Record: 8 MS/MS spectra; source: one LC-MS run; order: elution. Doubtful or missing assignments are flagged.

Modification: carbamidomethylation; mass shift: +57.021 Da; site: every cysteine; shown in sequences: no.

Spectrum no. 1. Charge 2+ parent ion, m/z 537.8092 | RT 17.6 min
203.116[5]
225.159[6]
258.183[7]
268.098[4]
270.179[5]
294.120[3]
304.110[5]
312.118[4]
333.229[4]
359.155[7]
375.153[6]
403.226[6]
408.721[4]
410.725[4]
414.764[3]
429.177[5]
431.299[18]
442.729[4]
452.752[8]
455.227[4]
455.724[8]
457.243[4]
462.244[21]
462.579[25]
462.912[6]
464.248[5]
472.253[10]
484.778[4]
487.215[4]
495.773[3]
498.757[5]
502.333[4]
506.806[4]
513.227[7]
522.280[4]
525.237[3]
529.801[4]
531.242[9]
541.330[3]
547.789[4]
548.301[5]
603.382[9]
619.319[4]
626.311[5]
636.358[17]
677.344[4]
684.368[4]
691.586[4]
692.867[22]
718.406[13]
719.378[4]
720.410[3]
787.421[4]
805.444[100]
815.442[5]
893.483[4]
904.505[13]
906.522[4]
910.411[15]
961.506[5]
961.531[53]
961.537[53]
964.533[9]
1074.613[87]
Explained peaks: [(431.299, "y4"), (502.333, "y5 +A"), (603.382, "y6 +T"), (718.406, "y7 +D"), (805.444, "y8 +S"), (403.226, "y8(2+)"), (904.505, "y9 +V"), (452.752, "y9(2+)"), (961.531, "y10 +G"), (270.179, "b3 +IGV"), (258.183, "y2-17"), (787.421, "y8-18"), (626.311, "b7-18"), (1074.613, "p"), (359.155, "internal GVSD"), (375.153, "internal SDTA")]
Proposed sequence: IGVSDTAVGKK
Estimated confidence: 0.99
Next best: none
Chemical formula: C46H83N13O16; Calculated monoisotopic mass: 1073.6081 Da; Precursor error: -3.9 ppm; Matched intensity: 50%; Specificity: one end was not made by the enzyme; Residues whose order the peaks leave open: V8-K11

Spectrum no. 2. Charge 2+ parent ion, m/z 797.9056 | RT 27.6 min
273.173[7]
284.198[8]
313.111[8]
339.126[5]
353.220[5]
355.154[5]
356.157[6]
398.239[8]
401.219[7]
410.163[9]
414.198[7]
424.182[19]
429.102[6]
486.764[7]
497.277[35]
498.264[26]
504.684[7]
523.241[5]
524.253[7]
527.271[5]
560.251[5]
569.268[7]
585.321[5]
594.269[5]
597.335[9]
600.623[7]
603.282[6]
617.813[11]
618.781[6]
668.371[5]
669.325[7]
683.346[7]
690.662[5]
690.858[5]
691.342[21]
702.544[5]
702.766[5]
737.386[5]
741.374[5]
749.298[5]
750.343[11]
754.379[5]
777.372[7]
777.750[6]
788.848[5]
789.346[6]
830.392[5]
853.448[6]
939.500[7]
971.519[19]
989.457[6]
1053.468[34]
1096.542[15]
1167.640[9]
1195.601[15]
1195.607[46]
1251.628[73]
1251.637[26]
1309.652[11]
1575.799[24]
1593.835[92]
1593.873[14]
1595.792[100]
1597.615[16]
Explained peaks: [(401.219, "y3 +EPR"), (498.264, "y4 +P"), (597.335, "y5 +V"), (668.371, "y6 +A"), (939.500, "y9 +GDV"), (1251.637, "y12 +PNT"), (617.813, "y12-17(2+)")]
Proposed sequence: TIEPNTGDVAVPEPR
Estimated confidence: 0.85
Next best: none
Chemical formula: C68H111N19O25; Calculated monoisotopic mass: 1593.7999 Da; Precursor error: -2.0 ppm; Matched intensity: 10%; Specificity: one end was not made by the enzyme; Residues whose order the peaks leave open: T1-E3, P4-T6, G7-V9, E13-R15

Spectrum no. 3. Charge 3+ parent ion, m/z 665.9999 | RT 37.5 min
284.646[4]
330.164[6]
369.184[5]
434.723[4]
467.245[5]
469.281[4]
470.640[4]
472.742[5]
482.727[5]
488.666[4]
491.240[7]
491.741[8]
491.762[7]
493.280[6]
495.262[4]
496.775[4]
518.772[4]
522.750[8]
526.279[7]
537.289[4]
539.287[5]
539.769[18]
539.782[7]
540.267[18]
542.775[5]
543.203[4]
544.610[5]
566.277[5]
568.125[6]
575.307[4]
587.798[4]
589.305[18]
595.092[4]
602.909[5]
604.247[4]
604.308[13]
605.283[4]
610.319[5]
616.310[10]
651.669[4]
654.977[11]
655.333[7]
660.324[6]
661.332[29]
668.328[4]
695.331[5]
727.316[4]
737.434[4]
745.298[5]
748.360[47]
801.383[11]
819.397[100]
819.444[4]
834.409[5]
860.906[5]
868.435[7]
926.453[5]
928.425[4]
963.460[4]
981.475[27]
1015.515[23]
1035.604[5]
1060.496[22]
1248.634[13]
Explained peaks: [(604.308, "y6"), (661.332, "y7 +G"), (748.360, "y8 +S"), (819.397, "y9 +A"), (1015.515, "y11 +PV"), (495.262, "b4"), (981.475, "b9"), (491.240, "b9(2+)"), (539.769, "b10(2+) +P"), (589.305, "b11(2+) +V"), (1248.634, "b12 +A"), (668.328, "b13(2+) +S"), (801.383, "y9-18"), (963.460, "b9-18"), (482.727, "b9-17(2+)"), (616.310, "b12-17(2+)"), (660.324, "p-17(3+)"), (491.741, "b9(2+) 13C"), (540.267, "b10(2+) 13C")]
Proposed sequence: FPHLLSN(deam)GNPVASGSLDGGR
Estimated confidence: 0.75
Next best: FPHLLSNGN(deam)PVASGSLDGGR, 0.10

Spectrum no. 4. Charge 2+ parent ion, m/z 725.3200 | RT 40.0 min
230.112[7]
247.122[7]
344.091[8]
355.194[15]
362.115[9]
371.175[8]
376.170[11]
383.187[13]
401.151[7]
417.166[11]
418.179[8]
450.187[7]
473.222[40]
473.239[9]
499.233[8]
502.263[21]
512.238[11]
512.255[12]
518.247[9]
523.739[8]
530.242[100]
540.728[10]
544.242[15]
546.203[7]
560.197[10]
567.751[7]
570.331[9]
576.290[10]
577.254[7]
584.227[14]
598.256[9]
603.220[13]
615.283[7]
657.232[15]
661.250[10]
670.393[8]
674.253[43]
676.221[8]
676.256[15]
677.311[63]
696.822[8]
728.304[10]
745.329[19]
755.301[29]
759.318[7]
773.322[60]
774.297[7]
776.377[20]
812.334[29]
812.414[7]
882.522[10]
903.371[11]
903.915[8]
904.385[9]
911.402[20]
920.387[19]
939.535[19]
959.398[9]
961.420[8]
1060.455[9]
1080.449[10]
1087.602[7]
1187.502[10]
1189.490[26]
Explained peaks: [(376.170, "y3 +DLE"), (473.222, "y4 +P"), (530.242, "y5 +G"), (677.311, "y6 +F"), (776.377, "y7 +V"), (603.220, "b6"), (674.253, "b7 +A"), (773.322, "b8 +V"), (920.387, "b9 +F"), (1189.490, "b12 +GPD"), (344.091, "b3-17"), (657.232, "b7-17"), (903.371, "b9-17"), (959.398, "b10-18"), (745.329, "a8")]
Proposed sequence: NDMGGQAVFGPDLE
Estimated confidence: 0.99
Next best: none
Chemical formula: C61H92N16O23S; Calculated monoisotopic mass: 1448.6242 Da; Precursor error: +0.9 ppm; Matched intensity: 47%; Specificity: one end was not made by the enzyme; Residues whose order the peaks leave open: N1-Q6, L13-E14

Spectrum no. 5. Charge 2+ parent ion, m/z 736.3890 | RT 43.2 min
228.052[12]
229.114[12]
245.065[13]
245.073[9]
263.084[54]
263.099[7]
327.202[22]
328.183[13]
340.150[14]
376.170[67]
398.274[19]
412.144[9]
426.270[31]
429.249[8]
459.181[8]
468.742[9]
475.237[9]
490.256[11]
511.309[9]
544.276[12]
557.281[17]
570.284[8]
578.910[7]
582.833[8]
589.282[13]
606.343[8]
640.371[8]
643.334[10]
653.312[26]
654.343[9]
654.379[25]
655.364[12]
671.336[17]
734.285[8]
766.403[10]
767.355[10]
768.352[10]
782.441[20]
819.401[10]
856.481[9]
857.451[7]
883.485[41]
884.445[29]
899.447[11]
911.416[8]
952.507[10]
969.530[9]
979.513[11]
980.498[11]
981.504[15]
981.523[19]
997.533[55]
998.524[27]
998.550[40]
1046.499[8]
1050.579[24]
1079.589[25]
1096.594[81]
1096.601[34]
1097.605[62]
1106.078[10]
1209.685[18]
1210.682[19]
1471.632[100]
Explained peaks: [(263.084, "y2 +DE"), (376.170, "y3 +L"), (475.237, "y4 +V"), (589.282, "y5 +N"), (1046.499, "y9"), (327.202, "b4"), (426.270, "b5 +V"), (654.379, "b7 +LD"), (782.441, "b8 +Q"), (883.485, "b9 +T"), (997.533, "b10 +N"), (1096.601, "b11 +V"), (1209.685, "b12 +L"), (245.073, "y2-18"), (979.513, "b10-18"), (980.498, "b10-17"), (1079.589, "b11-17"), (398.274, "a5"), (969.530, "a10"), (459.181, "internal DQTN"), (1210.682, "b12 13C")]
Proposed sequence: IVGGVLDQTNVLDE
Estimated confidence: 0.50
Next best: LVGGVLDQTNVLDE, 0.50

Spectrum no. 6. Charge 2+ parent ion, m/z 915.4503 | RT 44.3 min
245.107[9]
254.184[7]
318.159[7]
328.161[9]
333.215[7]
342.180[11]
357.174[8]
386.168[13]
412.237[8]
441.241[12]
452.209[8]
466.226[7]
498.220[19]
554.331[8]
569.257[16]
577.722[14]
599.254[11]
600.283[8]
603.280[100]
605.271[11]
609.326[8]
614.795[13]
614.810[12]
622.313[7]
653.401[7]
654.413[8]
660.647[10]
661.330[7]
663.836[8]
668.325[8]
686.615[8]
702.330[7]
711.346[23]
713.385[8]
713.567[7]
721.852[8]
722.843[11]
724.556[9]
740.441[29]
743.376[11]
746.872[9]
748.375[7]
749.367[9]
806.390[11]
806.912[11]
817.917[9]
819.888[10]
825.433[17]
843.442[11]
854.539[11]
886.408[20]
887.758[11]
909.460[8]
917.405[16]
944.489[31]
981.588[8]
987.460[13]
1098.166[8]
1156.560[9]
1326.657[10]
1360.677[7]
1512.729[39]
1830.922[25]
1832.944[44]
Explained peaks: [(886.408, "y9"), (987.460, "y10 +T"), (843.442, "b9"), (944.489, "b10 +T"), (1156.560, "b12 +PD"), (1326.657, "b14 +AV"), (1512.729, "b16 +DA"), (825.433, "b9-18")]
Proposed sequence: ALCGAGTVLTPDAVDAVAE
Estimated confidence: 0.80
Next best: none

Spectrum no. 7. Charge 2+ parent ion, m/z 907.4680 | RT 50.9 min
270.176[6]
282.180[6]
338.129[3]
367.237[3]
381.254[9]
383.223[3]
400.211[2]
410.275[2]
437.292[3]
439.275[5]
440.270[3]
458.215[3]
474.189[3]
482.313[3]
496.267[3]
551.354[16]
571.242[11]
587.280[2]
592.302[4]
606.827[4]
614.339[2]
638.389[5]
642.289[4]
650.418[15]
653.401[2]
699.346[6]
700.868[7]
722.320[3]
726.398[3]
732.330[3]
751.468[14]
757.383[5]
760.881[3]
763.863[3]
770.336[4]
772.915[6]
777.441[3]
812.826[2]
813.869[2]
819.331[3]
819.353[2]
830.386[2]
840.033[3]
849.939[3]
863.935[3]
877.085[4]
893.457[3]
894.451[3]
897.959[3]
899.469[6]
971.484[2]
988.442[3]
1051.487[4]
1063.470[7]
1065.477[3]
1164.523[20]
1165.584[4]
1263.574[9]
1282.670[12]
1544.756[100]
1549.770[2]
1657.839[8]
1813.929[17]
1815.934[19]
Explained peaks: [(819.353, "y7"), (1063.470, "y9 +PF"), (1164.523, "y10 +T"), (1263.574, "y11 +V"), (1544.756, "y14 +PAL"), (1657.839, "y15 +I"), (270.176, "b3 +GVI"), (367.237, "b4 +P"), (551.354, "b6 +AL"), (650.418, "b7 +V"), (751.468, "b8 +T"), (1813.929, "p"), (282.180, "internal IPA")]
Proposed sequence: GVIPALVTPFRDGEVDE
Estimated confidence: 0.90
Next best: none
Chemical formula: C81H128N20O27; Calculated monoisotopic mass: 1812.9258 Da; Precursor error: -2.4 ppm; Matched intensity: 52%; Specificity: one end was not made by the enzyme; Residues whose order the peaks leave open: G1-V2, A5-L6, P9-F10, R11-E17

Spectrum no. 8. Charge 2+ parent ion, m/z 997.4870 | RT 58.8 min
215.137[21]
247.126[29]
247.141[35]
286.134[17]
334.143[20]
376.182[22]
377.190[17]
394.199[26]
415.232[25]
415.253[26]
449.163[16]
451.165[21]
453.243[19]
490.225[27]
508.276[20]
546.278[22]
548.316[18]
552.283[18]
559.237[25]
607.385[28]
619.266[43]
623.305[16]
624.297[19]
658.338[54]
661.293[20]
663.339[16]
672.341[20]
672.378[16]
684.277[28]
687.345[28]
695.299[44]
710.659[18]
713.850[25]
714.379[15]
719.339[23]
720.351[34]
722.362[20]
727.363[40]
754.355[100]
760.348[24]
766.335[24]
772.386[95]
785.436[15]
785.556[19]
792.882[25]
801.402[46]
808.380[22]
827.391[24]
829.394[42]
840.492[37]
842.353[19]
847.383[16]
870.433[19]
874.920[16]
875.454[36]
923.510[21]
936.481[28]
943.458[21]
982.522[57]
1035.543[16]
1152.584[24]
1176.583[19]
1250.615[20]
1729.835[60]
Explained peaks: [(247.126, "y2 +VE"), (394.199, "y3 +F"), (842.353, "y7"), (215.137, "b2 +TL"), (415.253, "b4 +VT"), (658.338, "b6 +DQ"), (772.386, "b7 +N"), (982.522, "b9 +PL"), (376.182, "y3-18"), (1250.615, "b12-17"), (1729.835, "b16-18"), (449.163, "internal DGFE"), (453.243, "internal QNPL")]
Proposed sequence: TLVTDQNPLGLDGFEFVE
Estimated confidence: 0.90
Next best: none
Chemical formula: C90H136N20O31; Calculated monoisotopic mass: 1992.9680 Da; Precursor error: -4.3 ppm; Matched intensity: 26%; Specificity: one end was not made by the enzyme; Residues whose order the peaks leave open: T1-L2, V3-T4, D5-Q6, P8-L9, G10-L11, D12-E15, V17-E18

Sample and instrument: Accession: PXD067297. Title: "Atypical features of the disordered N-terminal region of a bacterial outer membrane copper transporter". Sample from Caulobacter vibrioides NA1000. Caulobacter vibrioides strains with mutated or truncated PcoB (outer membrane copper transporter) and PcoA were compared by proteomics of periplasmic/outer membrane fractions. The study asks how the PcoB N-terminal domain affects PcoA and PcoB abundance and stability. The sample: strain: NA1000; medium: PYE. The protease here was trypsin. The experiment used timsTOF Pro as its mass spectrometer.